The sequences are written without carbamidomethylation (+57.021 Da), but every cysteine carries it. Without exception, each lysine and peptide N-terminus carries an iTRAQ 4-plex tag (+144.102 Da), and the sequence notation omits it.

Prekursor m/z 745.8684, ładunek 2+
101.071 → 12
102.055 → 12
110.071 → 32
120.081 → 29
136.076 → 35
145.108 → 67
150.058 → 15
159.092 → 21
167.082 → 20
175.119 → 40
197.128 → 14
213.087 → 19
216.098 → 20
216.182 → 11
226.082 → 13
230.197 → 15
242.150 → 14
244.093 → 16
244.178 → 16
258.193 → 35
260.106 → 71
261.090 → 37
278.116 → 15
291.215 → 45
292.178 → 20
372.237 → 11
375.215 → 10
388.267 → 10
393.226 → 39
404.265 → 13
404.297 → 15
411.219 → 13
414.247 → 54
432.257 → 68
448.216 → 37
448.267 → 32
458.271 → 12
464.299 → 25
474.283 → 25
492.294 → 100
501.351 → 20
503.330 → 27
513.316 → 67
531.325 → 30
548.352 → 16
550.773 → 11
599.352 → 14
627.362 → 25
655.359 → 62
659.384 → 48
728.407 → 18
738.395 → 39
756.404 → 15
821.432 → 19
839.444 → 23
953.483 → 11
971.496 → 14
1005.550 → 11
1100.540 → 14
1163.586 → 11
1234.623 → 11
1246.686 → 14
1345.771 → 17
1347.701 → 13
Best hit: FTVYTTNELQM
Probability: 99%
Molecular formula: C64[13C]3H103N14[15N]O21S
Precursor mass error: -1.5 ppm
Share of listed intensity explained: 44%
Bonds covered: 9 of 10
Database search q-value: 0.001
Precursor neutral mass: 1489.722 Da
Peptide ends: one end was not made by the enzyme
Stretches of unproven order: T6-N7
Identified fragments: 101.071 is imm Q, 102.055 is imm E, 120.081 is imm F, 136.076 is imm Y, 145.108 is whole tag, 150.058 is y1, 260.106 is y2-H2O, 261.090 is y2-NH3, 278.116 is y2, 292.178 is b1, 375.215 is b2-H2O, 393.226 is b2, 464.299 is a3, 474.283 is b3-H2O, 492.294 is b3, 627.362 is a4, 655.359 is b4, 728.407 is a5, 738.395 is b5-H2O, 756.404 is b5, 839.444 is b6-H2O, 953.483 is b7-H2O, 971.496 is b7, 1100.540 is b8

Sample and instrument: The sample was taken from Mus musculus. Sample details: material: sperm; itraq mix: Cmtm4 knockout and wild type. The digestion used trypsin. The peptides were measured on Q Exactive.